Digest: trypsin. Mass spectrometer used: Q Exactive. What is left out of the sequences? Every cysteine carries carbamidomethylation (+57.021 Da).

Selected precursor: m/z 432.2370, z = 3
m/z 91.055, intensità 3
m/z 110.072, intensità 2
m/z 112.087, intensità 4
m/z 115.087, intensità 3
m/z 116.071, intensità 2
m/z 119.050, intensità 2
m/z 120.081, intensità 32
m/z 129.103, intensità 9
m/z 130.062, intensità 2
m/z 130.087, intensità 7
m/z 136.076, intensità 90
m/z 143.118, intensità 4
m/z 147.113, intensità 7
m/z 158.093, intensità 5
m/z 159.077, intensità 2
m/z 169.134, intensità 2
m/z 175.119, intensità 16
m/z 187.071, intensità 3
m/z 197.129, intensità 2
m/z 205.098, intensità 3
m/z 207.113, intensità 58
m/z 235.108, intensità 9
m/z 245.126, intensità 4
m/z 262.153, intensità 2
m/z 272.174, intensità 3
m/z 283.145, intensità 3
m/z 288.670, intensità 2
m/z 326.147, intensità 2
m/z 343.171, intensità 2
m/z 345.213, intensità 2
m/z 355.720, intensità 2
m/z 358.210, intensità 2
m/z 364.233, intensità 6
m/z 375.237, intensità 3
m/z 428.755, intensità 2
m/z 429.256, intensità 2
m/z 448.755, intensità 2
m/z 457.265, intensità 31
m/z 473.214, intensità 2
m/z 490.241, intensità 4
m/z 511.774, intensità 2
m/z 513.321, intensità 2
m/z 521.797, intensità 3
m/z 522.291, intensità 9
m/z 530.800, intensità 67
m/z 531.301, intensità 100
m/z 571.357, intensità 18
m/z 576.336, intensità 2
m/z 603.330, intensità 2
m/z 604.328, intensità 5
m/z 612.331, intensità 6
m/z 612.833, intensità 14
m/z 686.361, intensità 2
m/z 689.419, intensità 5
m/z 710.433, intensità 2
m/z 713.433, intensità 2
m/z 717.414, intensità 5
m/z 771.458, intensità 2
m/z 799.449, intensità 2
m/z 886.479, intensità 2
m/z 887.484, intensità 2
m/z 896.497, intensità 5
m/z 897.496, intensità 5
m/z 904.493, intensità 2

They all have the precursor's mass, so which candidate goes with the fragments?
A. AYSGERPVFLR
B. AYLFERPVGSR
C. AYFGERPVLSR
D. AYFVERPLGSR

Option: C; peptide: AYFGERPVLSR.

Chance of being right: 99%
Peak identities: {"112.087": "immonium R-NH3", "120.081": "immonium F", "136.076": "immonium Y", "158.093": "y1-NH3", "159.077": "int(GE-CO)", "169.134": "int(PV-CO)", "175.119": "y1", "187.071": "int(GE)", "197.129": "int(PV)", "205.098": "int(FG)", "207.113": "a2", "235.108": "b2", "245.126": "y2-NH3", "262.153": "y2", "343.171": "int(GER)", "355.720": "y6-NH3 2+", "358.210": "y3-NH3", "364.233": "y6 2+", "375.237": "y3", "428.755": "y7 2+", "448.755": "y8-NH3 2+", "457.265": "y8 2+", "490.241": "int(FGER)", "521.797": "y9-H2O 2+", "522.291": "y9-NH3 2+", "530.800": "y9 2+", "571.357": "y5", "603.330": "y10-H2O 2+", "612.331": "y10 2+", "710.433": "y6-NH3", "896.497": "y8-NH3", "897.496": "y8-NH3 13C"}